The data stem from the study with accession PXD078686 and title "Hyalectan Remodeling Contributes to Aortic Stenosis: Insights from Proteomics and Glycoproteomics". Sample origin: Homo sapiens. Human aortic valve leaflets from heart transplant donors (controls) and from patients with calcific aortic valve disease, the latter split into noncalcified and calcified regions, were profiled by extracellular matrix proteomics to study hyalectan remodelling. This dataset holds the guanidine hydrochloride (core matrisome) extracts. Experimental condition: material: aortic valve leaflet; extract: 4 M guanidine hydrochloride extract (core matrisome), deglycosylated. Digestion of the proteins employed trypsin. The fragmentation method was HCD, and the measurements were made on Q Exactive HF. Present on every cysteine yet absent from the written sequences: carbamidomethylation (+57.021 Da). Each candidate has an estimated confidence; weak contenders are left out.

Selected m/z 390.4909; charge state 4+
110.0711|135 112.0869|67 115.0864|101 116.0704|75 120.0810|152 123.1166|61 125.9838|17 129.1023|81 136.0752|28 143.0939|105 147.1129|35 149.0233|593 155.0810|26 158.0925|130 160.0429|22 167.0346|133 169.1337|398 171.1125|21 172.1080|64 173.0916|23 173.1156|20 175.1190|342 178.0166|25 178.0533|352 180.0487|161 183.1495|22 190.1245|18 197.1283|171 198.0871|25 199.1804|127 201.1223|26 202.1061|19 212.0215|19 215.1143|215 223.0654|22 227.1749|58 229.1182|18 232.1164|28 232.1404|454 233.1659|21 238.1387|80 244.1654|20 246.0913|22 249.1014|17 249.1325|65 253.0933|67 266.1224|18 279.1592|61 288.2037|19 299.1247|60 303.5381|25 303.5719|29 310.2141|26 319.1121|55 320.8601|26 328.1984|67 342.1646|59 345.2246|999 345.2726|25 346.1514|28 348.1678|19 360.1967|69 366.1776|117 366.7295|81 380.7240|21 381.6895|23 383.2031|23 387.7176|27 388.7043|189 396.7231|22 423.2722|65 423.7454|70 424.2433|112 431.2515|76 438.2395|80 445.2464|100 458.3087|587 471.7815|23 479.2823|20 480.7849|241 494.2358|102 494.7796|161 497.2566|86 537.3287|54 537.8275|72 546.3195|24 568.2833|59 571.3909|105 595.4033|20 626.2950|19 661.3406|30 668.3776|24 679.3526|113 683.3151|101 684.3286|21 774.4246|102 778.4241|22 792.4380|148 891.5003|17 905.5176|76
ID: IDHQGKLPVLLLGR (99%)
Calculated monoisotopic mass: 1557.9355 Da; Intensity explained: 53%; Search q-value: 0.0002; Source protein: Serine protease HTRA1 (HTRA1, Q92743); Protein's organism: Homo sapiens
Fragment annotation:
175.1190,y1
232.1404,y2
345.2246,y3
173.1156,y3(2+)
458.3087,y4
571.3909,y5
229.1182,b2
366.1776,b3
494.2358,b4
679.3526,b6
792.4380,b7
396.7231,b7(2+)
445.2464,b8(2+)
494.7796,b9(2+)
158.0925,y1-17
215.1143,y2-17
328.1984,y3-17
348.1678,b3-18
661.3406,b6-18
774.4246,b7-18
387.7176,b7-18(2+)
201.1223,a2
169.1337,int. PV-28
171.1125,int. LG
197.1283,int. PV
199.1804,int. LL-28
227.1749,int. LL
253.0933,int. DH
266.1224,int. HQ
310.2141,int. LPV
110.0711,H immonium
112.0869,R-17 immonium